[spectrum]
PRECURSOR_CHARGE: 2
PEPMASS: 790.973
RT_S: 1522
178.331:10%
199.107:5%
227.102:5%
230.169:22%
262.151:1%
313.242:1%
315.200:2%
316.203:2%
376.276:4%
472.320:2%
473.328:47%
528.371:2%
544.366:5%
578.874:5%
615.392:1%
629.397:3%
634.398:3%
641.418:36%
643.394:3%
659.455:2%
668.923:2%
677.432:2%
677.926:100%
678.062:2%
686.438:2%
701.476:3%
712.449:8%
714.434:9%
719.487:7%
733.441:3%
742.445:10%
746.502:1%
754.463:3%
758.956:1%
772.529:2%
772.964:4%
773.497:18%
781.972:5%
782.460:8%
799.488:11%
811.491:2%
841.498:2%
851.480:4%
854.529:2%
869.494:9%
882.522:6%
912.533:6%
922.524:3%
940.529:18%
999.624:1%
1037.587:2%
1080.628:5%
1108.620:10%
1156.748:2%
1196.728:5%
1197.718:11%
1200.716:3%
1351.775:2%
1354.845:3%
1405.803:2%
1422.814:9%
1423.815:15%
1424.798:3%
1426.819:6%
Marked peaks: 376.276: y1 +K[TMT6plex]; 473.328: y2 +P; 544.366: y3 +A; 641.418: y4 +P; 712.449: y5 +A; 799.488: y6 +S; 1156.748: y7 +K[TMT6plex]; 578.874: y7++; 629.397: y8++ +T; 1354.845: y9 +P; 677.926: y9++; 742.445: y10++ +E; 227.102: b2 +PE; 782.460: b5 +PTK[TMT6plex]; 869.494: b6 +S; 940.529: b7 +A; 1037.587: b8 +P; 1108.620: b9 +A; 668.923: y9-H2O++; 733.441: y10-H2O++; 851.480: b6-H2O; 922.524: b7-H2O; 199.107: a2; 754.463: a5; 841.498: a6; 912.533: a7; 1080.628: a9; 781.972: prec-H2O++; 643.394: internal PTK[TMT6plex]S; 714.434: internal PTK[TMT6plex]SA; 811.491: internal PTK[TMT6plex]SAP; 230.169: cleaved tag
Candidate: PEPTK[TMT6plex]SAPAPK[TMT6plex]
Match confidence: 99%
Chemical formula: C66[13C]8H123N15[15N]2O20
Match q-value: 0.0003
Protein: Histone H2B type 1-D (H2BC5, P58876)
Location: 2-12
Organism: Homo sapiens
Observed mass: 1579.931 Da
Order not fixed by the main ion series: none

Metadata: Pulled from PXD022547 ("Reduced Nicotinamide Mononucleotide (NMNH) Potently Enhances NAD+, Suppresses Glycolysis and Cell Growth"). The sample comes from Homo sapiens. The enzyme used for digestion was trypsin. The instrument was Orbitrap Fusion Lumos, and the fragmentation method was HCD.